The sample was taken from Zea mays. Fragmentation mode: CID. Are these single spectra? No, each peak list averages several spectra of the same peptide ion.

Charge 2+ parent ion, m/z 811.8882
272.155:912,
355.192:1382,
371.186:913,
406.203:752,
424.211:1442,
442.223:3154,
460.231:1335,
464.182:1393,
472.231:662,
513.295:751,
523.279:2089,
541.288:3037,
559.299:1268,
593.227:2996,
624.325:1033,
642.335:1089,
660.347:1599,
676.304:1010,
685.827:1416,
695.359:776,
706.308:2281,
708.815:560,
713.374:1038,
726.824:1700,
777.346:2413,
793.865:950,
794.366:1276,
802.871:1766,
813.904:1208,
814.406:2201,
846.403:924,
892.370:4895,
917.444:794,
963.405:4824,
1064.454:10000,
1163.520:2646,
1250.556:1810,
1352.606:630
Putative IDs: {"AVTTSVTADAIEEC(+57.02)R": "99%"}
Molecular formula: C65H111N19O27S
Calculated mass: 1621.7618 Da
Matched intensity: 78%
Cleavages seen: 11 of 14
Residues the ladder does not order: A1-V2, E13-R15
Ions assigned:
- 272.155: b3
- 355.192: b4-H2O
- 371.186: ADAI internal
- 442.223: b5-H2O
- 460.231: b5
- 464.182: y3
- 541.288: b6-H2O
- 559.299: b6
- 593.227: y4
- 642.335: b7-H2O
- 660.347: b7
- 676.304: y12++
- 706.308: y5
- 713.374: b8-H2O
- 726.824: y13++
- 777.346: y6
- 802.871: precursor-H2O++
- 846.403: b9
- 892.370: y7
- 917.444: b10
- 963.405: y8
- 1064.454: y9
- 1163.520: y10
- 1250.556: y11